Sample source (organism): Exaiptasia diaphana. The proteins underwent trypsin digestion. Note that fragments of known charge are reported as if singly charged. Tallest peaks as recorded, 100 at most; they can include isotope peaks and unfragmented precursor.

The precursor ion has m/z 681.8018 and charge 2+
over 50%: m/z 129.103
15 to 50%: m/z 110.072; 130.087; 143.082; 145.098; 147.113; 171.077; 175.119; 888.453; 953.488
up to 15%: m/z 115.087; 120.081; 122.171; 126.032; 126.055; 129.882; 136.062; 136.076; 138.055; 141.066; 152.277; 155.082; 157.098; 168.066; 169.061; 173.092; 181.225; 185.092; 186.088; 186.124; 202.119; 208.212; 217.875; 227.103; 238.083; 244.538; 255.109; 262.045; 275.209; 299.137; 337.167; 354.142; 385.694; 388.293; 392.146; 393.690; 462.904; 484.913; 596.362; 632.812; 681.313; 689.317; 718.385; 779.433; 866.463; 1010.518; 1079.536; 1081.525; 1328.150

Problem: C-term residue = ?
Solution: Lysine, written K.

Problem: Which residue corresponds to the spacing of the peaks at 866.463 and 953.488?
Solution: They sit 87.025 apart, and that matches serine (S) (residue mass 87.032).

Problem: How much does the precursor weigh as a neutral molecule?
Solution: 1361.589 Da, calculated as (m/z − 1.00728) × 2.

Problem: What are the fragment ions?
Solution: 147.113 y_1, 275.209 y_2, 388.293 y_3, 779.433 y_6, 866.463 y_7, 953.488 y_8, 1010.518 y_9, 186.088 b_2, 129.103 y_1-H2O, 130.087 y_1-NH3, 1079.536 y_10-H3PO4, 169.061 b_2-NH3, 255.109 b_3-H3PO4, 632.812 prec-H3PO4++, 392.146 int. FED, 120.081 F immonium

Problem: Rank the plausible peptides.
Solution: {"ANS(+79.97)GSSFEDLKK": 0.98}

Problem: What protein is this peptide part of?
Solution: Acetyl-CoA carboxylase (A0A913XDL4), residues 1126 to 1137.

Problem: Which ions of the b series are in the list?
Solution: b2.

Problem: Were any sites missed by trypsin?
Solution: 1 found, after K11.